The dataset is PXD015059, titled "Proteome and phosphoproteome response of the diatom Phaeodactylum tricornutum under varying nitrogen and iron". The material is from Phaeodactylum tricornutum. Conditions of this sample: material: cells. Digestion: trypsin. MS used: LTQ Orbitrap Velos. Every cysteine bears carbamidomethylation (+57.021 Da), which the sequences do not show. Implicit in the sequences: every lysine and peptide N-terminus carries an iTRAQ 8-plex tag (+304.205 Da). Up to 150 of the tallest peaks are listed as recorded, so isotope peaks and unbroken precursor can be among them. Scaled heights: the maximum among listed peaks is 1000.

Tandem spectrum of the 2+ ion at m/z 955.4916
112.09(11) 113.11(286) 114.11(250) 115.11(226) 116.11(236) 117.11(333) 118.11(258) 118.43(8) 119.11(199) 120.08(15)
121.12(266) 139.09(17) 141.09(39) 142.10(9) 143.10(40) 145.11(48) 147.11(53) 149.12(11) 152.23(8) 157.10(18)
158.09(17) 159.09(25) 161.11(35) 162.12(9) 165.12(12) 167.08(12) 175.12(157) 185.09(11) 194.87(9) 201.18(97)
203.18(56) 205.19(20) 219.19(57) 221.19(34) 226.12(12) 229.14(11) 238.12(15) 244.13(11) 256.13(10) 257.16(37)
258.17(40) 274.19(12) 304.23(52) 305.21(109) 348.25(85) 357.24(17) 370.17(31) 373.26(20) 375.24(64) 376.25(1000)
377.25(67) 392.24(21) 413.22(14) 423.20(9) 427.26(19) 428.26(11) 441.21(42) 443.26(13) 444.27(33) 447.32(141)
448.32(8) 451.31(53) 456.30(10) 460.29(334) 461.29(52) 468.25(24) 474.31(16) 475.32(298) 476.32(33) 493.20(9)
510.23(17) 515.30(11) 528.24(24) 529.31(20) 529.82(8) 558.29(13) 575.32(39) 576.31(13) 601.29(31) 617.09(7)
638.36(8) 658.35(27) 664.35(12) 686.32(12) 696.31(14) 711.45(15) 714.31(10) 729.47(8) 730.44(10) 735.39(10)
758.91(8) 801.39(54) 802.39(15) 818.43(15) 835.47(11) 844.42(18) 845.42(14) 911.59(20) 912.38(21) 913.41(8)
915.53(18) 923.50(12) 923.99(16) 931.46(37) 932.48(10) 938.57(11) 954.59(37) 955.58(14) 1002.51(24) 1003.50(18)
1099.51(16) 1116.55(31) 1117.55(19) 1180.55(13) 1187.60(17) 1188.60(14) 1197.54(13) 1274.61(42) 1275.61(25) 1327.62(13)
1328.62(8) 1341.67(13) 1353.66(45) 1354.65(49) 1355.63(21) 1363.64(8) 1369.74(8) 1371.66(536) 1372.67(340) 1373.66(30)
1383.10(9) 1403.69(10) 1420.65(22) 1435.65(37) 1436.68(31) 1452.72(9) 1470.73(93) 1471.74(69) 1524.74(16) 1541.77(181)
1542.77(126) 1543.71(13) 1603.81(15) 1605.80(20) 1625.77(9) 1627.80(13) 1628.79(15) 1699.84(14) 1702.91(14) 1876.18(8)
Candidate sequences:
- AVPSANASWM[Oxidation]DSVVR (99%)
Mods: oxidation on M10; Formula: C75[13C]7H132N23[15N]O26S; Error: +0.8 ppm; Bonds covered: 9 of 14; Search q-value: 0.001; Species: Phaeodactylum tricornutum; Precursor neutral mass: 1908.969 Da; Order taken from the database: P3-A5, N6-A7, S8-M10
Assigned peaks:
175.12	y1
274.19	y2
373.26	y3
460.29	y4
575.32	y5
1180.55	y10
1435.65	y13
376.25	b1
475.32	b2
730.44	b5
915.53	b7
158.09	y1-NH3
257.16	y2-NH3
443.26	y4-NH3
558.29	y5-NH3
931.46	y8-CH4SO
1116.55	y10-CH4SO
1274.61	y12-CH4SO
1371.66	y13-CH4SO
1470.73	y14-CH4SO
348.25	a1
447.32	a2
157.10	PS-CO internal
167.08	PS-H2O internal
185.09	PS internal
370.17	PSAN internal
441.21	PSANA internal
528.24	PSANAS internal
112.09	imm(R-NH3)
159.09	imm(W)
305.21	whole tag
113.11	reporter
114.11	reporter
115.11	reporter
116.11	reporter
117.11	reporter
118.11	reporter
119.11	reporter
121.12	reporter
377.25	b1 isotope
448.32	a2 isotope
461.29	y4 isotope
476.32	b2 isotope
1117.55	y10-CH4SO isotope
1275.61	y12-CH4SO isotope
1372.67	y13-CH4SO isotope
1471.74	y14-CH4SO isotope